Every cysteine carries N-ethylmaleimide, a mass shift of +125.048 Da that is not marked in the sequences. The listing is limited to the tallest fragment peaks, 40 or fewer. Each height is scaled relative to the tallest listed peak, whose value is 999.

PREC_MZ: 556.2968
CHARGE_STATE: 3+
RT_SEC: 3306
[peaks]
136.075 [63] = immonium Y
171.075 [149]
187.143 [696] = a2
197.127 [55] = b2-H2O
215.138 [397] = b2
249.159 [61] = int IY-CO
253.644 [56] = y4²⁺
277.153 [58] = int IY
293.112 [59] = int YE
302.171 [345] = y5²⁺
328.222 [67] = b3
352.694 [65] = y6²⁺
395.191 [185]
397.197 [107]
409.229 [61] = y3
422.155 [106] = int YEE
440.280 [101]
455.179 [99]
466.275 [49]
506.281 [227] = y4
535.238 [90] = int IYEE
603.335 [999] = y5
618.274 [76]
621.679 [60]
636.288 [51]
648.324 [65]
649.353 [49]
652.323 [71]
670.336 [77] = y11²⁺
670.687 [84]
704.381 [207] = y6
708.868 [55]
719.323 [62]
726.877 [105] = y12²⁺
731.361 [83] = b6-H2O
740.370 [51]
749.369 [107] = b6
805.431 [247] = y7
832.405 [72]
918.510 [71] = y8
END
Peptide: TLIYEEITTPPPRH (0.99)
Error: -2.4 ppm
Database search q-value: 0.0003
Species: Rhodotorula toruloides
Neutral mass: 1665.869 Da
Residues the ladder does not order: T1-L2, Y4-E6, P12-H14

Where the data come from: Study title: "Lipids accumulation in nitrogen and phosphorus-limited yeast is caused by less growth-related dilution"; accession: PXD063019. The study's record names Yarrowia lipolytica and Rhodotorula toruloides. Sample conditions: strain: IFO0880; material: cells; method: label-free data-dependent acquisition, Orbitrap Fusion Lumos. Proteins were subjected to digestion with trypsin. The method of fragmentation was HCD.